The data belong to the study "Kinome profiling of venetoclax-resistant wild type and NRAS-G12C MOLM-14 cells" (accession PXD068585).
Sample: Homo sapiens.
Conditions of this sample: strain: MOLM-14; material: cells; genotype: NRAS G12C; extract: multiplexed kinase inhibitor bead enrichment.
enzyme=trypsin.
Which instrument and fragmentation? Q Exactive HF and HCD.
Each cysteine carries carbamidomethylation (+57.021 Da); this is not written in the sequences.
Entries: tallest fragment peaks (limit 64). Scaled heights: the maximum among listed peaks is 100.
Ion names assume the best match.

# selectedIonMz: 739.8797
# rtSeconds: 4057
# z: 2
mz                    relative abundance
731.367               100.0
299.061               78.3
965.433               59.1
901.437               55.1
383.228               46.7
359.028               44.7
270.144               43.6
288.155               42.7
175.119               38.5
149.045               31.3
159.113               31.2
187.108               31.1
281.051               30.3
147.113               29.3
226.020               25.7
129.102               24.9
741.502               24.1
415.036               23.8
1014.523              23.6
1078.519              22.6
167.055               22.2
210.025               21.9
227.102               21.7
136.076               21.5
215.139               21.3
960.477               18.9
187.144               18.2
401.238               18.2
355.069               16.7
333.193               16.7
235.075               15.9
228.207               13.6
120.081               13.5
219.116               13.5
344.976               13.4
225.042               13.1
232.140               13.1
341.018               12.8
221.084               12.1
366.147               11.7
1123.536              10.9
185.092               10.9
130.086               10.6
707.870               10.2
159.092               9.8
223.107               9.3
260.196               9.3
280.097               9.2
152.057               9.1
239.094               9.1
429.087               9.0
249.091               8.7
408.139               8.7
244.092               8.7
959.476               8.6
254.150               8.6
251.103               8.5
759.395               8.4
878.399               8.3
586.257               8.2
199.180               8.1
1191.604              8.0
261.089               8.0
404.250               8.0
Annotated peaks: 175.119 y1+, 232.140 y2+, 731.367 y7+, 878.399 y8+, 965.433 y9+, 1078.519 y10+, 1191.604 y11+, 187.108 b2+, 288.155 b3+, 401.238 b4+, 901.437 y9-CH4SO+, 1014.523 y10-CH4SO+, 270.144 b3-H2O+, 383.228 b4-H2O+, 159.113 a2+
Hits:
1) SVTLISM[Oxidation]PATTEGR (secure)
PTMs: oxidation on M7 | Calculated mass: 1477.7446 Da | Error: +0.1 ppm | Bonds covered: 8 of 13 | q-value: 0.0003 | Protein match: LIM domain kinase 2 (LIMK2, P53671) | Measured neutral mass: 1477.745 Da | Cleavage: one end was not made by the enzyme